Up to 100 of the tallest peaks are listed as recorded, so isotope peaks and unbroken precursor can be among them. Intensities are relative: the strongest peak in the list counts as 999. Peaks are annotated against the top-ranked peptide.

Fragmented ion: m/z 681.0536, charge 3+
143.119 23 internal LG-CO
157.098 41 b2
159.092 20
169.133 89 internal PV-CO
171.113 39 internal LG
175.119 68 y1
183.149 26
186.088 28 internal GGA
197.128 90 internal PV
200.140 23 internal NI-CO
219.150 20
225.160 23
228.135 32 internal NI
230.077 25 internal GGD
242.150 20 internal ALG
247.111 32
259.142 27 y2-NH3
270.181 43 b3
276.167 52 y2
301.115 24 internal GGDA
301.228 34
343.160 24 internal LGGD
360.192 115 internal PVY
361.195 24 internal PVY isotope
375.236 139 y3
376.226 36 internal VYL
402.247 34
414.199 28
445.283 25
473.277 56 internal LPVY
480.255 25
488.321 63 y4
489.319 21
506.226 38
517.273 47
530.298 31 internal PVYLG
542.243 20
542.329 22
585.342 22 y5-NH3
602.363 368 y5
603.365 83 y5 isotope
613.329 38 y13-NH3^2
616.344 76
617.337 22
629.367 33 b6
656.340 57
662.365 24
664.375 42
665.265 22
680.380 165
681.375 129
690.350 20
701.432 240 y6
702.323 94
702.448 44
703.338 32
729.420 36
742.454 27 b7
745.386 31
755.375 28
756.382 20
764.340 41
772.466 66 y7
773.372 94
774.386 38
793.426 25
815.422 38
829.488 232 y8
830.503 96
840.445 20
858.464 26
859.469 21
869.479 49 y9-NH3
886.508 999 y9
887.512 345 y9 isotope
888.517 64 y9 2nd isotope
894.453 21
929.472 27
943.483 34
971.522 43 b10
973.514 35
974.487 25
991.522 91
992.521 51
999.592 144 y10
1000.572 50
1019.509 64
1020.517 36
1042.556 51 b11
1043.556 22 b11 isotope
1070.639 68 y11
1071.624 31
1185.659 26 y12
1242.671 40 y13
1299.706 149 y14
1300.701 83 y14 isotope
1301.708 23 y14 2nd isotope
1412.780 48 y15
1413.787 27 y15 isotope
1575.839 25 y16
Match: GVLPVYLGGDALGGAVNIVTR
Assignment confidence: 0.99
Next best: none found
PTMs: none
Bond coverage: 18 of 20
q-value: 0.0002
Protein: TonB-linked outer membrane receptor P92 (PBR_1253, D8DTK2)
Residues whose order the peaks leave open: G1-V2, P4-V5

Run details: The material is from Segatella baroniae B14. Recorded for this sample: strain: B14; material: cells; medium: M2-B. Peptides were produced with trypsin as the protease. Instrument: Q Exactive HF, HCD.